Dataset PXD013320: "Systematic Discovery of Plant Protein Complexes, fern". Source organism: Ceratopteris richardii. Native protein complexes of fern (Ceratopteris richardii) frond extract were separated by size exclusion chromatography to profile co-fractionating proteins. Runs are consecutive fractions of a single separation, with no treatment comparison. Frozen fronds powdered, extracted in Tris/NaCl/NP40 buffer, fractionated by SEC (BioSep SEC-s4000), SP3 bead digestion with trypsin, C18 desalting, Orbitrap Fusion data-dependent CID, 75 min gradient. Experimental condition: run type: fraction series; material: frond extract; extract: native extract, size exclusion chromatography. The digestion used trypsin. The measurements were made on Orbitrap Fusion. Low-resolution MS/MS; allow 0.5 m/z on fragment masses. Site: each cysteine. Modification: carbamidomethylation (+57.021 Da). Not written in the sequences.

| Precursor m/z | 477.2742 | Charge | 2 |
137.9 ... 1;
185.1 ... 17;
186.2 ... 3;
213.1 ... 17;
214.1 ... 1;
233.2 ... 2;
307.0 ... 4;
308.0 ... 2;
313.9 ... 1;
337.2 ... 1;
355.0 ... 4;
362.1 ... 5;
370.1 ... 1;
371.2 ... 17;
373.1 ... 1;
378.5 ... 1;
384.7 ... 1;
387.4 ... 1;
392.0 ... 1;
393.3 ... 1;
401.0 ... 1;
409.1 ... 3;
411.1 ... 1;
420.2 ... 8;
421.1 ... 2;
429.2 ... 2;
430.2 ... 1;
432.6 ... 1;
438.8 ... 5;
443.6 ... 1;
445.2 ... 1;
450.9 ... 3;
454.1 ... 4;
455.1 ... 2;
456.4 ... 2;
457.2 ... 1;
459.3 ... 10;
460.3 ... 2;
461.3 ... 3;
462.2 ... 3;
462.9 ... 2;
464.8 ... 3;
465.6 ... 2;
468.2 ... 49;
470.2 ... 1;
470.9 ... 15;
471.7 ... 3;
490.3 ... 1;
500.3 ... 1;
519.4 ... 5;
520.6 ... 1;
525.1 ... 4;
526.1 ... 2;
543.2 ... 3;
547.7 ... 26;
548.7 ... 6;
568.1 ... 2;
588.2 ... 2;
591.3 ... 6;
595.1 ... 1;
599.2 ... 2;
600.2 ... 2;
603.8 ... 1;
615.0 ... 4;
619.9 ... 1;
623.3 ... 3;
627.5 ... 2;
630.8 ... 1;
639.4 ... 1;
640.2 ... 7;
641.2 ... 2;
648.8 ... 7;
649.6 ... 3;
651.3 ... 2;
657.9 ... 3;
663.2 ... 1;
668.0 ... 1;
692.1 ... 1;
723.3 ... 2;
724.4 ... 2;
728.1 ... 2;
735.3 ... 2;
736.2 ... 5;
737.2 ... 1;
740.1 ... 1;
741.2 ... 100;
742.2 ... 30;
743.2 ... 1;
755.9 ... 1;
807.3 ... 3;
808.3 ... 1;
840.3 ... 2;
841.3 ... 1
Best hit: LVTDAVHAK
Probability correct: 99%
Chemical formula: C42H72N12O13
Share of listed intensity explained: 56%
Precursor neutral mass: 952.534 Da
Peak assignments: 185.1 is a2 | 213.1 is b2 | 355.0 is y3 | 371.2 is y7++ | 454.1 is y4 | 468.2 is parent-H2O++ | 525.1 is y5 | 526.1 is y5 13C | 640.2 is y6 | 641.2 is y6 13C | 736.2 is b7 | 737.2 is b7 13C | 741.2 is y7 | 742.2 is y7 13C | 807.3 is b8 | 808.3 is b8 13C | 840.3 is y8 | 841.3 is y8 13C